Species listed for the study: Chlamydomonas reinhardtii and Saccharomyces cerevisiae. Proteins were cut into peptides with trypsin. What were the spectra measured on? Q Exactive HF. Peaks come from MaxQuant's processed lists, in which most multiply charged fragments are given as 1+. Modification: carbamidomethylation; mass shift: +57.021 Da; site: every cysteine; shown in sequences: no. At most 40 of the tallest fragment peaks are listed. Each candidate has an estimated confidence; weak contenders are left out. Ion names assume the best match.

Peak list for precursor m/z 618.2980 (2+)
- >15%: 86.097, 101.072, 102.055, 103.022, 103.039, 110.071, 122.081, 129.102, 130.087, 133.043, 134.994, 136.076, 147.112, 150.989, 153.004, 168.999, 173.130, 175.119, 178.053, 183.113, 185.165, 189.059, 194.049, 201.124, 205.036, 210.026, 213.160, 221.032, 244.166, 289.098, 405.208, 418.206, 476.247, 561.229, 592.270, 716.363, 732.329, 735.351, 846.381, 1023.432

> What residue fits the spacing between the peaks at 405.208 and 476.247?
Between the peaks lies a gap of 71.039, matching alanine (A), for which the residue mass is 71.037.

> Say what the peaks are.
129.102 [y1-H2O], 86.097 [imm L/I], 185.165 [a2], 147.112 [y1], 133.043 [imm C(cam)], 130.087 [y1-NH3], 476.247 [y5], 1023.432 [y9], 735.351 [y7], 213.160 [b2], 846.381 [y8-NH3], 101.072 [imm Q], 405.208 [y4]

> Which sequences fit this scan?
VLCQCVASNGK (0.99)

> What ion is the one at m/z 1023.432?
Ion: y9. m/z: 1023.432. Corresponds to the last 9 residues (CQCVASNGK), charge 1+.

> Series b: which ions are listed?
b2.

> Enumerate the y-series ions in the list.
y1, y4, y5, y7 and y9.